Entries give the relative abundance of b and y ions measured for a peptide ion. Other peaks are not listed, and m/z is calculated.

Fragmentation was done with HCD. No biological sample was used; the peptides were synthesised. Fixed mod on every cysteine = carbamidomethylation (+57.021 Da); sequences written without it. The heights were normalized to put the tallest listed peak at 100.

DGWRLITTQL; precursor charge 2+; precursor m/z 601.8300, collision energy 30
132.102/20 y(1)
173.056/3 b(2)
260.160/32 y(2)
314.664/3 b(5)^2
359.135/1 b(3)
361.208/9 y(3)
371.206/10 b(6)^2
421.730/11 b(7)^2
462.256/8 y(4)
472.253/6 b(8)^2
515.236/15 b(4)
536.283/3 b(9)^2
628.320/23 b(5)
741.404/100 b(6)
842.452/61 b(7)
844.525/6 y(7)
943.500/41 b(8)
1071.558/26 b(9)

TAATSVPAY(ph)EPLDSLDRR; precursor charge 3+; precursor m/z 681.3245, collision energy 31
166.114/2 y(2)^2
173.092/19 b(2)
175.119/5 y(1)
244.129/7 b(3)
331.220/8 y(2)
345.177/2 b(4)
486.267/6 y(8)^2
550.788/2 y(9)^2
646.363/6 y(5)
672.303/5 y(10)^2
756.348/100 y(12)^2
761.390/1 y(6)
805.882/10 y(13)^2
849.398/12 y(14)^2
899.922/11 y(15)^2
935.441/10 y(16)^2
971.527/5 y(8)
1511.689/3 y(12)

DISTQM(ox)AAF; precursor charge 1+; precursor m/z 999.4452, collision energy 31
229.118/100 b(2)
237.123/14 y(2)
316.150/47 b(3)
417.198/21 b(4)
455.196/48 y(4)
545.257/35 b(5)
583.254/21 y(5)
692.292/65 b(6)
763.329/33 b(7)
834.366/13 b(8)

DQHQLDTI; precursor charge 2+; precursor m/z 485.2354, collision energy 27
132.102/78 y(1)
233.150/66 y(2)
244.093/6 b(2)
311.651/3 b(5)^2
348.177/4 y(3)
369.164/16 b(6)^2
381.152/25 b(3)
419.688/32 b(7)^2
509.210/55 b(4)
622.294/59 b(5)
737.321/100 b(6)
838.369/56 b(7)

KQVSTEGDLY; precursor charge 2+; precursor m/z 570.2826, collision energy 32
182.081/71 y(1)
257.161/5 b(2)
295.165/11 y(2)
356.229/19 b(3)
443.261/7 b(4)
544.309/8 b(5)
673.352/9 b(6)
730.373/7 b(7)
845.400/100 b(8)
958.484/26 b(9)

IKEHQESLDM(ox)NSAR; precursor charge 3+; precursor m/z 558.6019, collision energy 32
175.119/25 y(1)
242.186/9 b(2)
246.156/16 y(2)
297.637/12 y(5)^2
318.677/11 b(5)^2
333.188/35 y(3)
355.150/17 y(6)^2
371.229/5 b(3)
383.198/21 b(6)^2
411.692/7 y(7)^2
426.714/50 b(7)^2
447.231/79 y(4)
455.208/3 y(8)^2
483.256/27 b(8)^2
508.288/20 b(4)
540.770/44 b(9)^2
583.759/4 y(10)^2
594.266/59 y(5)
614.287/6 b(10)^2
636.346/11 b(5)
652.288/29 y(11)^2
671.309/4 b(11)^2
709.293/100 y(6)
714.825/2 b(12)^2
716.810/22 y(12)^2
765.389/10 b(6)
780.857/48 y(13)^2
822.377/23 y(7)
852.421/30 b(7)
909.409/22 y(8)
965.505/10 b(8)
1038.452/11 y(9)
1080.532/11 b(9)
1166.511/8 y(10)

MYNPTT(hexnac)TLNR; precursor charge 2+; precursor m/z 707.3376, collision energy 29
175.119/2 y(1)
289.162/3 y(2)
295.111/37 b(2)
409.154/27 b(3)
807.421/4 y(5)
908.468/3 y(6)
1005.521/100 y(7)
1119.564/36 y(8)